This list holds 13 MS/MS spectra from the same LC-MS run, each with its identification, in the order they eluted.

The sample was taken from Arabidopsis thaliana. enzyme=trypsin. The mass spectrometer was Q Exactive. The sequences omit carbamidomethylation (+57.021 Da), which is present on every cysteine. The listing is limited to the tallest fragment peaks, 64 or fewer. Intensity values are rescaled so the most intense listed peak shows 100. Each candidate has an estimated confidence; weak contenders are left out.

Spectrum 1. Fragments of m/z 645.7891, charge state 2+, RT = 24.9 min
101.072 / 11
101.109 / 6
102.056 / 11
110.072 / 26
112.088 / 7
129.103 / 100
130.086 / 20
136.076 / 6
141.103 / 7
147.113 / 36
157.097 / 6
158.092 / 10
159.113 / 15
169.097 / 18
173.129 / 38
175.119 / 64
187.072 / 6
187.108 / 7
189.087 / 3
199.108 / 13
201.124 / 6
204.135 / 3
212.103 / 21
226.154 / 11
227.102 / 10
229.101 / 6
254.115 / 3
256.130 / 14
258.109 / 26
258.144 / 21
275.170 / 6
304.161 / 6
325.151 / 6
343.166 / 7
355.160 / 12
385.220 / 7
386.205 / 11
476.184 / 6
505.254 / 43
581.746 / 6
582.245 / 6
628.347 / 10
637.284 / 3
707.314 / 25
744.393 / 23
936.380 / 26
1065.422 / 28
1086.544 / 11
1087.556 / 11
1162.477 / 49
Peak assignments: y1 +R = 175.119 | y4 +SGW = 505.254 | y6 +SD = 707.314 | y8 +ND = 936.380 | y9 +E = 1065.422 | y10 +P = 1162.477 | y10++ = 581.746 | b2 +KP = 226.154 | y1-NH3 = 158.092 | a1 = 101.109 | prec-NH3++ = 637.284 | immonium E = 102.056 | immonium R-NH3 = 112.088 | y10++ isotope = 582.245
ID: KPENDSDSGWR (secure)
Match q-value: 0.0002
Neutral mass: 1289.564 Da
Order taken from the database: N4-D5, S6-D7, S8-W10

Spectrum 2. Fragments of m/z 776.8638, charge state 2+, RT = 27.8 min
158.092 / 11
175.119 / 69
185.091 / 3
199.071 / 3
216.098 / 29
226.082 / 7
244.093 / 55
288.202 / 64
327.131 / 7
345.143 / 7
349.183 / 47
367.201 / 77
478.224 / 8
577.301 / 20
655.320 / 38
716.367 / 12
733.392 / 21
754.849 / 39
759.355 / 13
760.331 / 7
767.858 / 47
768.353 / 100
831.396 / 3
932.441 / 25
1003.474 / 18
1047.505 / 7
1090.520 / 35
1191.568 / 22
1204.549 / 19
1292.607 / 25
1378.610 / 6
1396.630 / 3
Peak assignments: y1 +R = 175.119 | y3 +SS = 349.183 | y4 +E = 478.224 | y5 +V = 577.301 | y6 +R = 733.392 | y12++ = 655.320 | b2 +NE = 244.093 | b3 +T = 345.143 | b11 = 1204.549 | b13 +SS = 1378.610 | y1-NH3 = 158.092 | y6-NH3 = 716.367 | y7-NH3 = 831.396 | y8-NH3 = 932.441 | y9-NH3 = 1003.474 | y10-NH3 = 1090.520 | y11-NH3 = 1191.568 | y12-NH3 = 1292.607 | b2-H2O = 226.082 | b3-H2O = 327.131 | a2 = 216.098 | prec-H2O++ = 767.858 | prec-NH3++ = 768.353
ID: NETTSATDRVESSR (secure)
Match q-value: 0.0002
Neutral mass: 1551.713 Da
Order taken from the database: N1-E2, T4-D8

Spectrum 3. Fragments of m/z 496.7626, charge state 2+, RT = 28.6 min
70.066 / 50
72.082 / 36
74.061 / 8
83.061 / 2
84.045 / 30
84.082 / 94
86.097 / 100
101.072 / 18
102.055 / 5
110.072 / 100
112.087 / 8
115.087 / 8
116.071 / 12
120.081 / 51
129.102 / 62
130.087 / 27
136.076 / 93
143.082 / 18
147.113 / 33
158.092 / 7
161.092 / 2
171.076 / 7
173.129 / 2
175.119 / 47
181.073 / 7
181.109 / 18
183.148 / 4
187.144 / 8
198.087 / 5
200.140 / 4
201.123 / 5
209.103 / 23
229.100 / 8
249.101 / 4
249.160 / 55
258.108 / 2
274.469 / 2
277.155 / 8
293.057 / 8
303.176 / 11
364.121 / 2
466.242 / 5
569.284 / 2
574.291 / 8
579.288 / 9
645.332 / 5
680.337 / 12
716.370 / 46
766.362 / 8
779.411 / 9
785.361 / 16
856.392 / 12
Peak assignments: y1 +R = 175.119 | y2 +Q = 303.176 | y5 +AAE = 574.291 | y6 +A = 645.332 | y7 +A = 716.370 | b2 +YI = 277.155 | y1-NH3 = 158.092 | a2 = 249.160 | immonium E-H2O = 84.045 | immonium L/I = 86.097 | immonium Q = 101.072 | immonium E = 102.055 | immonium R-NH3 = 112.087 | immonium Y = 136.076
ID: YIAAAAEQR (secure)
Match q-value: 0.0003
Neutral mass: 991.511 Da
Order taken from the database: Y1-I2, A5-E7

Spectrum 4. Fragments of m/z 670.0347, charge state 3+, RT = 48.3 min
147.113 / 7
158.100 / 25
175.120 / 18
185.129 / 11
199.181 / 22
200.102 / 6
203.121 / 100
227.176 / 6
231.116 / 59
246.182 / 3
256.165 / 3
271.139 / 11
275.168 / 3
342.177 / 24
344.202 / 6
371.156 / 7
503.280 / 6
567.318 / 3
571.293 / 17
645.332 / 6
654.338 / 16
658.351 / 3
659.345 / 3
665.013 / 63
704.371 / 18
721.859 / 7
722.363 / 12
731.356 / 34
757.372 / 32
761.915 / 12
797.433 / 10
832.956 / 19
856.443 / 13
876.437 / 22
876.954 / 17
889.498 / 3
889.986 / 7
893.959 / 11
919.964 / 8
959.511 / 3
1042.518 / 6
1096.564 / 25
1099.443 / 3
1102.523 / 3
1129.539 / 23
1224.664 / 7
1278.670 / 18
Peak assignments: y1 +K = 147.113 | y2 +V = 246.182 | y4 +EQ = 503.280 | y8 = 959.511 | y9 +H = 1096.564 | y10 +K = 1224.664 | y14++ = 761.915 | y15++ +A = 797.433 | y16++ +A = 832.956 | y17++ +I = 889.498 | b2 +MV = 231.116 | b3 +I = 344.202 | b13++ = 654.338 | b13-H2O++ = 645.332 | a2 = 203.121 | int(AAG) = 200.102 | int(IAA) = 256.165 | int(AAAG) = 271.139
ID: MVIAAAGAVKHEEVVEQVK (secure)
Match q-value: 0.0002
Neutral mass: 2007.082 Da
Order taken from the database: M1-V2, A6-V9, E16-Q17

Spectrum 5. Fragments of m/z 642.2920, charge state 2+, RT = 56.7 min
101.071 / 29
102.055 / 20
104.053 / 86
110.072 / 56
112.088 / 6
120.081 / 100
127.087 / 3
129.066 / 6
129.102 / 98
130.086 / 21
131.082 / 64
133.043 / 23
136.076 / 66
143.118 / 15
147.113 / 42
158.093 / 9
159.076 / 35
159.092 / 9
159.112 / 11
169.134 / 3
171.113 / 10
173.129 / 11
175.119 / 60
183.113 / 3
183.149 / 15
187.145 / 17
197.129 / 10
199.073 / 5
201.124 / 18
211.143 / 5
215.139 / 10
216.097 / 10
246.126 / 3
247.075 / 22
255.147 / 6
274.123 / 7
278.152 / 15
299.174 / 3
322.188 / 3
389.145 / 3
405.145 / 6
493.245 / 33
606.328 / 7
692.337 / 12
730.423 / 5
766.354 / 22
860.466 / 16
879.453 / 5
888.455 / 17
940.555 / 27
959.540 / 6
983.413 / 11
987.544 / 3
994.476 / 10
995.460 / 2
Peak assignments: y1 +K = 147.113 | y2 +M = 278.152 | y4 +SQ = 493.245 | y5 +I = 606.328 | y6 +C = 766.354 | y7 +L = 879.453 | y8 +D = 994.476 | b2 +SA = 159.076 | b4 +MD = 405.145 | y1-H2O = 129.102 | y1-NH3 = 130.086 | a2 = 131.082 | immonium Q = 101.071 | immonium M = 104.053 | immonium C(cam) = 133.043
ID: SAMDLCISQMK (secure)
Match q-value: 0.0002
Neutral mass: 1282.569 Da
Order taken from the database: S1-A2, S8-Q9

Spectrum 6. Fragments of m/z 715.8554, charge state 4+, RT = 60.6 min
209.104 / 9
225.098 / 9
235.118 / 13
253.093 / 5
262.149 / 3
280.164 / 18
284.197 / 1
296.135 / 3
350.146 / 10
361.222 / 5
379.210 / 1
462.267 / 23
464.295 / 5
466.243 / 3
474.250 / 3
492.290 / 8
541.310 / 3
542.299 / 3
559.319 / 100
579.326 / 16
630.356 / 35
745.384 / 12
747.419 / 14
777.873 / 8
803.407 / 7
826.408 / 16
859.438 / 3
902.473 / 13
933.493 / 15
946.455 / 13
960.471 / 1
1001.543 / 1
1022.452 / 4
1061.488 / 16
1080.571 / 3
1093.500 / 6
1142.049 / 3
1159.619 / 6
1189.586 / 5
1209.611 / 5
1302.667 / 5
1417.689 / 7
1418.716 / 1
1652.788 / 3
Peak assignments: y2 +SR = 262.149 | y3 +V = 361.222 | y4 +T = 462.267 | y5 +P = 559.319 | y5++ = 280.164 | y6 +A = 630.356 | y7 +D = 745.384 | y8 +N = 859.438 | y9 +S = 946.455 | y10 +D = 1061.488 | y11 +K = 1189.586 | y12 +L = 1302.667 | y13 +D = 1417.689 | y14++ +H = 777.873 | y15++ +P = 826.408 | b3 +IGI = 284.197 | b5 +AH = 492.290 | b6 +S = 579.326 | b8 +PA = 747.419 | b9 +W = 933.493 | b10 +F = 1080.571 | b11 +E = 1209.611 | y5-H2O = 541.310 | y5-NH3 = 542.299 | a5 = 464.295 | int(AH) = 209.104 | int(HS) = 225.098 | int(PH) = 235.118 | int(HD) = 253.093 | int(AHS) = 296.135 | int(PHD) = 350.146 | int(GIAH) = 379.210
ID: IGIAHSPAWFEPHDLKDSNDAPTVSR (secure)
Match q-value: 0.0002
Neutral mass: 2859.392 Da
Order taken from the database: I1-I3, A4-H5, P7-A8, S25-R26

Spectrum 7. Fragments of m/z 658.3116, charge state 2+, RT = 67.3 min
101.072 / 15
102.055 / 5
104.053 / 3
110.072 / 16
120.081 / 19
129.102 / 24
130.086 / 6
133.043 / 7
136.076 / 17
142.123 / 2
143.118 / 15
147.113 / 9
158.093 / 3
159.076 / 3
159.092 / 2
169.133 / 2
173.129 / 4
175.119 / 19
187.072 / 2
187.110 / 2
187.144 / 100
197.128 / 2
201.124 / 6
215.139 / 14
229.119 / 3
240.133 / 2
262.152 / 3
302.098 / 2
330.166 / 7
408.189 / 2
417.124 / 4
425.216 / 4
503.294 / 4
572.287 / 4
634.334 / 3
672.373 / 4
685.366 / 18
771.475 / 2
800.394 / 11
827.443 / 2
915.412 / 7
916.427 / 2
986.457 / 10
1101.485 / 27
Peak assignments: y1 +R = 175.119 | y2 +S = 262.152 | y3 +Y = 425.216 | y4 +F = 572.287 | y5 +L = 685.366 | y6 +D = 800.394 | y7 +D = 915.412 | y8 +A = 986.457 | y9 +D = 1101.485 | b2 +TL = 215.139 | b3 +D = 330.166 | y1-NH3 = 158.093 | y3-NH3 = 408.189 | b2-H2O = 197.128 | a2 = 187.144 | int(DA-CO) = 159.076 | int(DA) = 187.072 | int(LD-CO) = 201.124 | int(LD) = 229.119 | int(DAD) = 302.098 | int(DADD) = 417.124 | immonium F = 120.081 | immonium Y = 136.076
ID: TLDADDLFYSR (secure)
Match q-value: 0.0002
Neutral mass: 1314.609 Da
Order taken from the database: T1-L2

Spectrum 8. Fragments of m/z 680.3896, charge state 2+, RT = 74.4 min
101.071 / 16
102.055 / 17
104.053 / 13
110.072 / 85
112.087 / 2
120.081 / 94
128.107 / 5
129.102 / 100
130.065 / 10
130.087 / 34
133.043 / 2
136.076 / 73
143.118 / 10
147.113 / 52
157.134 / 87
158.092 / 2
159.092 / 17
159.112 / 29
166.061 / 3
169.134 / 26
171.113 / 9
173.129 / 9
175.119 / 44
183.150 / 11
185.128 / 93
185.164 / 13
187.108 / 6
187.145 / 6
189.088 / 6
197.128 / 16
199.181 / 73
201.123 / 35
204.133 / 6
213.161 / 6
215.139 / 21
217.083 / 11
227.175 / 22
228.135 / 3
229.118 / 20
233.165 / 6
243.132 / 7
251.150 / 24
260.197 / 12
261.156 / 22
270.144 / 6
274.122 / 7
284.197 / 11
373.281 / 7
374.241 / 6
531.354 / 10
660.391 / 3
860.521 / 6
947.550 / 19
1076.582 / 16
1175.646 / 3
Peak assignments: y1 +K = 147.113 | y2 +L = 260.197 | y3 +L = 373.281 | y5 +SA = 531.354 | y6 +E = 660.391 | y8 +SL = 860.521 | y9 +S = 947.550 | y10 +E = 1076.582 | y11 +V = 1175.646 | b2 +AL = 185.128 | b3 +V = 284.197 | y1-H2O = 129.102 | y1-NH3 = 130.087 | a2 = 157.134 | immonium E = 102.055
ID: ALVESSLESALLK (secure)
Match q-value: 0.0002
Neutral mass: 1358.765 Da
Order taken from the database: A1-L2, S6-L7, S9-A10

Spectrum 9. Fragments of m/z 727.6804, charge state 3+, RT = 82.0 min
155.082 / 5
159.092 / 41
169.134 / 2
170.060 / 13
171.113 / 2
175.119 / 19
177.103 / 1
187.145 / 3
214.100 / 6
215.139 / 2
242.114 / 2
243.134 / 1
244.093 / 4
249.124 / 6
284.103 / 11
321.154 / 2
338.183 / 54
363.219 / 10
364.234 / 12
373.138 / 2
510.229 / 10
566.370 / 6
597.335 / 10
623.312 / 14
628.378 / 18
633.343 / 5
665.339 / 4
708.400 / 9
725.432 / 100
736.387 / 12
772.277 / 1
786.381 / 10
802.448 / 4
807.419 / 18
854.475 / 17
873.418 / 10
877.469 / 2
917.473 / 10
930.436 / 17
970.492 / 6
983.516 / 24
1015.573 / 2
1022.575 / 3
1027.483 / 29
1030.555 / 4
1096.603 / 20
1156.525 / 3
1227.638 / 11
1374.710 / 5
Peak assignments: y5 = 628.378 | y6 +P = 725.432 | y6++ = 363.219 | y7 +E = 854.475 | y8 +E = 983.516 | y9 +L = 1096.603 | y10 +M = 1227.638 | y11 +F = 1374.710 | y6-NH3 = 708.400 | b2-NH3 = 284.103 | int(LE-CO) = 215.139 | int(LE) = 243.134 | int(NE) = 244.093 | int(FT) = 249.124 | int(NEE) = 373.138 | immonium W = 159.092
ID: WNEEFTFMLEEPPVREK (probable)
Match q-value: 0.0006
Neutral mass: 2180.019 Da
Order taken from the database: W1-T6, P13-K17

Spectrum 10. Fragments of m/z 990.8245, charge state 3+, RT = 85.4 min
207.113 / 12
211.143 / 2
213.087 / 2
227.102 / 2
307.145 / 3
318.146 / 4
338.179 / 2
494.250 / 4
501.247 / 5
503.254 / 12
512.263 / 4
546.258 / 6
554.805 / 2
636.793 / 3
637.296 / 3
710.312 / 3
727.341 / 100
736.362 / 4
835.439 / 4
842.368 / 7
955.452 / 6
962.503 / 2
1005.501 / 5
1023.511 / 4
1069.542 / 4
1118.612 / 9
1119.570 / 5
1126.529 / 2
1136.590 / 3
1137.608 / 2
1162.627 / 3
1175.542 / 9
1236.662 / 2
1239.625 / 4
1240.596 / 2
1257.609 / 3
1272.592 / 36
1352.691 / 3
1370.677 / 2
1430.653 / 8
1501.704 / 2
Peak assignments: y2 +YR = 338.179 | y3 +Y = 501.247 | y5 +PE = 727.341 | y6 +D = 842.368 | y7 +L = 955.452 | y9 +GY = 1175.542 | y10 +P = 1272.592 | y10++ = 636.793 | y12 +GT = 1430.653 | y13 +A = 1501.704 | b10 = 1069.542 | b12 +ST = 1257.609 | b13 +I = 1370.677 | y5-NH3 = 710.312 | b13-H2O = 1352.691 | a2 = 207.113 | int(PL) = 211.143 | int(DP) = 213.087 | int(PE) = 227.102 | int(PGY) = 318.146 | int(PGYLD) = 546.258 | y10++ isotope = 637.296
ID: SFPLGTETHVSTIVAGTPGYLDPEYYR (probable)
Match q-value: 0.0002
Protein's organism: Arabidopsis thaliana
Neutral mass: 2969.452 Da
Order taken from the database: S1-V10, S11-T12, G16-T17, G19-Y20, P23-E24, Y26-R27

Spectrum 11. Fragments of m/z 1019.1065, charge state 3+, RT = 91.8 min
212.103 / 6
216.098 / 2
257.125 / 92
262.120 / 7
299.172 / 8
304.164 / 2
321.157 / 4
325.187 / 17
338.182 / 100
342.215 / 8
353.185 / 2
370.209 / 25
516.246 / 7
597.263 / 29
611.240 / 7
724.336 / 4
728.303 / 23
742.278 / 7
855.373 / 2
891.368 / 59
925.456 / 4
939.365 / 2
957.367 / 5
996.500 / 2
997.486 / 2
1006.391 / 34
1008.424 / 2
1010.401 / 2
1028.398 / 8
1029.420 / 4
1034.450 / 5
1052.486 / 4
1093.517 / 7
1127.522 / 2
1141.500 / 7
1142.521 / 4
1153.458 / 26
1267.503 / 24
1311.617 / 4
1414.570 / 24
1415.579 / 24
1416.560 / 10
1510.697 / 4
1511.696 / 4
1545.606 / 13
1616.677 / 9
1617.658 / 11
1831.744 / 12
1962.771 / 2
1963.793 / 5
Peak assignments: y2 +YR = 338.182 | y5 +GSD = 597.263 | y6 +M = 728.303 | y7 +Y = 891.368 | y8 +D = 1006.391 | y9 +F = 1153.458 | y10 +N = 1267.503 | y11 +F = 1414.570 | y12 +M = 1545.606 | y15 +SQA = 1831.744 | y16 +M = 1962.771 | b3 +ANA = 257.125 | b4 +L = 370.209 | b10 = 1093.517 | b14 = 1510.697 | y2-NH3 = 321.157 | b4-NH3 = 353.185 | a4 = 342.215 | int(TN) = 216.098 | int(FN) = 262.120 | int(NAL) = 299.172 | y11 isotope = 1415.579 | b14 isotope = 1511.696
ID: ANALITNEEHMSQAMFNFDYMGSDYR (secure)
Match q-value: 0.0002
Neutral mass: 3054.298 Da
Order taken from the database: A1-A3, I5-H10, S12-A14, G22-D24, Y25-R26

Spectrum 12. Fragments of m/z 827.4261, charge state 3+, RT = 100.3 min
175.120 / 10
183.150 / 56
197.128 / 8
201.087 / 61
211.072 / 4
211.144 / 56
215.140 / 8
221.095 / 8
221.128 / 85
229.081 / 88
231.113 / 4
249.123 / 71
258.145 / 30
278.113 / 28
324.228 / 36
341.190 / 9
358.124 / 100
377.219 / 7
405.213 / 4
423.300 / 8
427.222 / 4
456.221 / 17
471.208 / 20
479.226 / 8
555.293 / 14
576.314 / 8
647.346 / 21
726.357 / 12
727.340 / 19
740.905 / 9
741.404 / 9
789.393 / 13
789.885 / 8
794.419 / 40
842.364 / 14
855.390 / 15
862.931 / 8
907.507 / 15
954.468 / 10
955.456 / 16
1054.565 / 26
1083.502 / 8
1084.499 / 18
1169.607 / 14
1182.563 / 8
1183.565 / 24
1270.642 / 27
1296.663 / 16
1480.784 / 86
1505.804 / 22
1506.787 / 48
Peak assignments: y1 +R = 175.120 | y5 = 576.314 | y6 +A = 647.346 | y7 +F = 794.419 | y8 +L = 907.507 | y9 +F = 1054.565 | y10 +D = 1169.607 | y11 +T = 1270.642 | y13 +PL = 1480.784 | y13++ = 740.905 | b2 +TF = 249.123 | b2-H2O = 231.113 | b4-H2O = 479.226 | a2 = 221.128 | int(GYG) = 278.113 | int(LPL) = 324.228 | int(PLTD) = 427.222 | y13++ isotope = 741.404
ID: TFFTIGYGLPLTDFLFASEGKR (probable)
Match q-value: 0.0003
Neutral mass: 2479.256 Da
Order taken from the database: T1-F2, F3-L9, P10-L11, S18-K21

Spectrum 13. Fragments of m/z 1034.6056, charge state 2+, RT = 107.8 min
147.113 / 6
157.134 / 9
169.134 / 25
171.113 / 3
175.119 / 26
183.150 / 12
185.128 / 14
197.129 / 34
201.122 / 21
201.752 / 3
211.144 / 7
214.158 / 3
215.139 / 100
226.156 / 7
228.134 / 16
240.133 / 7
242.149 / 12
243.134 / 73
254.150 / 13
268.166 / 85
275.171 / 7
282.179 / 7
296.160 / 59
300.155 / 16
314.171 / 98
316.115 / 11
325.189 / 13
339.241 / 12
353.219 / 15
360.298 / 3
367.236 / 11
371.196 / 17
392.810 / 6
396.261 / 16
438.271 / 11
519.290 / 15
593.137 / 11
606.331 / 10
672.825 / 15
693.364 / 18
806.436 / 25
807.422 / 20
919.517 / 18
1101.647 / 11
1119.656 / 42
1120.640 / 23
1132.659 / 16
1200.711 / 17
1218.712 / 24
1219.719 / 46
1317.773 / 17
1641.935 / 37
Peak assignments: y1 +K = 147.113 | y2 +Q = 275.171 | y4 +ML = 519.290 | y5 +S = 606.331 | y6 +S = 693.364 | y7 +I = 806.436 | y8 +L = 919.517 | y10 +SL = 1119.656 | y11 +V = 1218.712 | y12 +V = 1317.773 | y16 = 1641.935 | b2 +EI = 243.134 | b3 +A = 314.171 | y10-H2O = 1101.647 | y11-H2O = 1200.711 | b3-H2O = 296.160 | a2 = 215.139 | int(IA-CO) = 157.134 | int(PV-CO) = 169.134 | int(IG) = 171.113 | int(IA) = 185.128 | int(PV) = 197.129 | int(SL) = 201.122 | int(LQ) = 242.149 | int(GPV) = 254.150 | int(IGP) = 268.166 | int(GPVA) = 325.189 | int(IGPV) = 367.236
ID: EIAIGPVAVVSLLISSMLQK (secure)
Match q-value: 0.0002
Neutral mass: 2067.197 Da
Order taken from the database: E1-I2, G5-A8, S11-L12, M17-L18